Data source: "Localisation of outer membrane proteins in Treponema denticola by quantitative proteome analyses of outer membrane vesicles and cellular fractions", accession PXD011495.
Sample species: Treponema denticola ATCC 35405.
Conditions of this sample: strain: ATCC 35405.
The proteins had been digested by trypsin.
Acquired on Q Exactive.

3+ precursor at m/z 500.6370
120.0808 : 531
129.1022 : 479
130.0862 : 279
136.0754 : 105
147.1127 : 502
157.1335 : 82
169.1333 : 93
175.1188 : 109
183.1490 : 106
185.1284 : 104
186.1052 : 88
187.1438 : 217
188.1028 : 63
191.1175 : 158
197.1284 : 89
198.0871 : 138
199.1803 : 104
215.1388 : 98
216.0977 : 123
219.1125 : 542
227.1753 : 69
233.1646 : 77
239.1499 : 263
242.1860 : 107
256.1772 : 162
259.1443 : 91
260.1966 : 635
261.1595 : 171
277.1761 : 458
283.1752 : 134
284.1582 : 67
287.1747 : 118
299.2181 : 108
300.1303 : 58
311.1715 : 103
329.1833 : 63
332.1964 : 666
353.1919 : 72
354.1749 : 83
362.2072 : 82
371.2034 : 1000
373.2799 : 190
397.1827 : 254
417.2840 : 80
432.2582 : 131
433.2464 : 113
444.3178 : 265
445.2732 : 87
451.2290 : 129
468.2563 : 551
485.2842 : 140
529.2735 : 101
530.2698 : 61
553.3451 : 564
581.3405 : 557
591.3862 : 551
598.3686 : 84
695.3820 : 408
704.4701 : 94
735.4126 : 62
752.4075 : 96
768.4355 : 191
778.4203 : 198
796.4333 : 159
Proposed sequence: VRDPINTIFAILK (0.99)
Modified residues: none
Calculated mass: 1498.8871 Da
Precursor mass error: +1.3 ppm
Backbone bonds with an ion: 11 of 12
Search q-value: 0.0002
Taxon: Treponema denticola
Measured neutral mass: 1498.889 Da
Fragment assignments:
120.0808,b2-NH3++
129.1022,y1-H2O
130.0862,y1-NH3
147.1127,y1
157.1335,int. AI-CO
185.1284,int. AI
186.1052,b3++
187.1438,y3++
188.1028,int. NT-CO
191.1175,int. FA-CO
197.1284,int. TI-H2O
198.0871,int. NT-H2O
199.1803,int. IL-CO
215.1388,int. TI
216.0977,int. NT
219.1125,int. FA
227.1753,int. IL
233.1646,int. IF-CO
239.1499,b2-NH3
242.1860,y2-H2O
256.1772,b2
260.1966,y2
261.1595,int. IF
311.1715,int. INT-H2O
329.1833,int. INT
332.1964,int. IFA
353.1919,b3-H2O
354.1749,b3-NH3
362.2072,int. TIF
371.2034,b3
373.2799,y3
433.2464,int. TIFA
444.3178,y4
451.2290,b4-NH3
468.2563,b4
553.3451,a5
581.3405,b5
591.3862,y5
695.3820,b6
704.4701,y6
768.4355,a7
778.4203,b7-H2O
796.4333,b7